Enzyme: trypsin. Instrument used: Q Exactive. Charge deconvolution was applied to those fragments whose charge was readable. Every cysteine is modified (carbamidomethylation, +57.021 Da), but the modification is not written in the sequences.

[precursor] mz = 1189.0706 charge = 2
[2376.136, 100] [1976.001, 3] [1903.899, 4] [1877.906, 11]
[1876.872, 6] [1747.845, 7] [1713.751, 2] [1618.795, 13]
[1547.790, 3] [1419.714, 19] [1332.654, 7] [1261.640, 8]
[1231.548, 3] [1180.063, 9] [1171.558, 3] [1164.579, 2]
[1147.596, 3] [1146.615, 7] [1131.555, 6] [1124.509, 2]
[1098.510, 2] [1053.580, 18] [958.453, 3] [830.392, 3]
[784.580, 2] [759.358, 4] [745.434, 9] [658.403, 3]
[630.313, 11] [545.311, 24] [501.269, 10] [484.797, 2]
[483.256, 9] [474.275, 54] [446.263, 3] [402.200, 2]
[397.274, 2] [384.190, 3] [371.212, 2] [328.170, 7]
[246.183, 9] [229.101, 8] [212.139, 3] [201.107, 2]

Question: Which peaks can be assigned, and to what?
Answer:
int(PM-CO) 201.107
int(PM) 229.101
y(2) 246.183
int(PMV) 328.170
b(4)-H2O 384.190
b(4) 402.200
y(4) 474.275
b(5)-H2O 483.256
b(5) 501.269
y(5) 545.311
b(6) 630.313
y(6) 658.403
y(7) 745.434
b(7) 759.358
b(8) 830.392
b(9) 958.453
b(11)-H2O 1098.510
y(21)++ 1131.555
y(10) 1146.615
precursor-H2O++ 1180.063
b(12) 1231.548
y(11) 1261.640
y(12) 1332.654
y(13) 1419.714
y(15) 1618.795
y(16) 1747.845
y(17) 1876.872
b(18) 1903.899

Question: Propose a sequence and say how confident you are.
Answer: DGTKVEEAQSADTNWSIAPMVK
Match confidence: near certain

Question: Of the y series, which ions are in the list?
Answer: y2, y4, y5, y6, y7, y10, y11, y12, y13, y15, y16, y17 and y21.

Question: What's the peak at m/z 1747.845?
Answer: The peak at m/z 1747.845 is assigned to y(16), which represents the last 16 residues (EAQSADTNWSIAPMVK), charge 1+.